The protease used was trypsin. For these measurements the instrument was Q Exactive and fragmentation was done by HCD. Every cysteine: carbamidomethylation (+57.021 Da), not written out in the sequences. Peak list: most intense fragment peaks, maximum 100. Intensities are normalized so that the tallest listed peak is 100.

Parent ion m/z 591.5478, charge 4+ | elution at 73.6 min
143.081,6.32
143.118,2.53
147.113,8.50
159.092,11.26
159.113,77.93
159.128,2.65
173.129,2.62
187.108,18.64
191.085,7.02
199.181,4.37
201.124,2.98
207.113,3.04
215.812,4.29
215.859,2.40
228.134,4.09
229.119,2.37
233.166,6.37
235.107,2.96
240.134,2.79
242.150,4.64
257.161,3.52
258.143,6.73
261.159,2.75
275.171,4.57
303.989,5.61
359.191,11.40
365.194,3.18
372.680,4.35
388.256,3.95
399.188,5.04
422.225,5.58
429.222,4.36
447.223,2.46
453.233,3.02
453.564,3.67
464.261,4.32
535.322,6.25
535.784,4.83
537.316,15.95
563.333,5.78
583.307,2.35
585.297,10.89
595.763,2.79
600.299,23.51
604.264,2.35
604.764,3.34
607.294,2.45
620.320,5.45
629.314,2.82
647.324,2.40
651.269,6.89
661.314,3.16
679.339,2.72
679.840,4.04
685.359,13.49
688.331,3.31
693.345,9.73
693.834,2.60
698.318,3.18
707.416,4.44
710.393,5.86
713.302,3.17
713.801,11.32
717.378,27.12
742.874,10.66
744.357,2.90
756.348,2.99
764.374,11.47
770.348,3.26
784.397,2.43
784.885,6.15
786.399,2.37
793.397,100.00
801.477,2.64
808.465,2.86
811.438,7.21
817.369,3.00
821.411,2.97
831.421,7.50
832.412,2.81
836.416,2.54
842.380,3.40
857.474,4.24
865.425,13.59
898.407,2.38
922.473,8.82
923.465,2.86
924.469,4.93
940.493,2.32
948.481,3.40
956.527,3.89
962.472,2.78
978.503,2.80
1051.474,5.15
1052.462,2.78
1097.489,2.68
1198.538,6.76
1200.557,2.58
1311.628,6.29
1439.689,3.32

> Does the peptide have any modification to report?
No modification to report.

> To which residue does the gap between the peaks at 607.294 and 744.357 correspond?
The gap comes to 137.063. The residue that fits is histidine (H), residue mass 137.059.

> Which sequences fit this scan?
HQNNIHLVNEWITNDISSTK (high, 99%)

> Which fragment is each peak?
  147.113 y1
  159.092 y3-H2O++
  372.680 b6++
  422.225 y4
  429.222 b7++
  535.784 b9++
  600.299 b10++
  607.294 b5
  647.324 y11++
  693.345 b11++
  744.357 b6
  764.374 y7
  865.425 y8
  962.472 b16-H2O++
  978.503 y9
Looks chimeric with: NLHVVFTMNPSSEGLK (3+), giving b2 228.134, b3 365.194, b4 464.261, b5 563.333, b6 710.393, y7 717.378, y8 831.421